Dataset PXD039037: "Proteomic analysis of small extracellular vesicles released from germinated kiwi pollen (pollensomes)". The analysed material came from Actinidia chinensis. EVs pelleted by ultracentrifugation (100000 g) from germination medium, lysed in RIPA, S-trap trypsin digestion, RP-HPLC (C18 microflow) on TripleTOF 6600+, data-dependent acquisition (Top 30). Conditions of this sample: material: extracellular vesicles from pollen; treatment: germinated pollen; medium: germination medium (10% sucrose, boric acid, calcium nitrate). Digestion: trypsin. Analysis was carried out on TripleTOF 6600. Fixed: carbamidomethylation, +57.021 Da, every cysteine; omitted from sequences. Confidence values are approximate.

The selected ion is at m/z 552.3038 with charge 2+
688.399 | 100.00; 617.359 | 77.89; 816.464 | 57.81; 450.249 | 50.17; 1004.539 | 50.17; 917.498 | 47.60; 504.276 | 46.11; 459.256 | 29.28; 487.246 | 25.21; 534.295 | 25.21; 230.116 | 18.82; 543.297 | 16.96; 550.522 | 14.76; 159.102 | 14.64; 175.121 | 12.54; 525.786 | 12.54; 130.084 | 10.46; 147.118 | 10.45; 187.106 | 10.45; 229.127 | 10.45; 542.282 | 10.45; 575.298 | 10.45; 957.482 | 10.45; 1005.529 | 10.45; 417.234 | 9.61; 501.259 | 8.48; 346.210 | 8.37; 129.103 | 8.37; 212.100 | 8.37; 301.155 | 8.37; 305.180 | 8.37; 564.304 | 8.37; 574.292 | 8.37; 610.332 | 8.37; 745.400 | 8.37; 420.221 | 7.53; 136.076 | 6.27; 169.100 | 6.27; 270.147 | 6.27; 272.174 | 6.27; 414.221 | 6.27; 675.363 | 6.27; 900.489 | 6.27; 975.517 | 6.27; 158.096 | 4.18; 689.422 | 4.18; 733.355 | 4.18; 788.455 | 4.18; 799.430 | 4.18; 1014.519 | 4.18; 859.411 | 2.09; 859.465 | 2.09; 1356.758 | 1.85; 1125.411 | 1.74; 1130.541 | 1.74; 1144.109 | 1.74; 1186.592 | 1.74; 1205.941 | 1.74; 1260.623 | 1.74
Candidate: VSTQALSAAQK (very strong)
Modifications: none
Chemical formula: C46H82N14O17
Precursor error: -4.7 ppm
Backbone bonds with an ion: 8 of 10
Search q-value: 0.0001
Peaks accounted for:
688.399 | 100.00 y7; 617.359 | 77.89 y6; 816.464 | 57.81 y8; 450.249 | 50.17 y9-H2O^2; 1004.539 | 50.17 y10; 917.498 | 47.60 y9; 504.276 | 46.11 y5; 459.256 | 29.28 y9^2; 487.246 | 25.21 b5; 534.295 | 25.21 ?; 230.116 | 18.82 ?; 543.297 | 16.96 parent-H2O^2; 550.522 | 14.76 ?; 159.102 | 14.64 ?; 175.121 | 12.54 ?; 525.786 | 12.54 ?; 130.084 | 10.46 y1-NH3; 147.118 | 10.45 ?; 187.106 | 10.45 b2; 229.127 | 10.45 ?; 542.282 | 10.45 ?; 575.298 | 10.45 ?; 957.482 | 10.45 b10; 1005.529 | 10.45 ?; 417.234 | 9.61 ?; 501.259 | 8.48 ?; 346.210 | 8.37 y3; 129.103 | 8.37 y1-H2O; 212.100 | 8.37 ?; 301.155 | 8.37 ?; 305.180 | 8.37 ?; 564.304 | 8.37 ?; 574.292 | 8.37 ?; 610.332 | 8.37 ?; 745.400 | 8.37 ?; 420.221 | 7.53 ?; 136.076 | 6.27 ?; 169.100 | 6.27 b2-H2O; 270.147 | 6.27 b3-H2O; 272.174 | 6.27 ?; 414.221 | 6.27 ?; 675.363 | 6.27 ?; 900.489 | 6.27 y9-NH3; 975.517 | 6.27 ?; 158.096 | 4.18 ?; 689.422 | 4.18 ?; 733.355 | 4.18 ?; 788.455 | 4.18 ?; 799.430 | 4.18 y8-NH3; 1014.519 | 4.18 ?; 859.411 | 2.09 ?; 859.465 | 2.09 ?; 1356.758 | 1.85 ?; 1125.411 | 1.74 ?; 1130.541 | 1.74 ?; 1144.109 | 1.74 ?; 1186.592 | 1.74 ?; 1205.941 | 1.74 ?; 1260.623 | 1.74 ?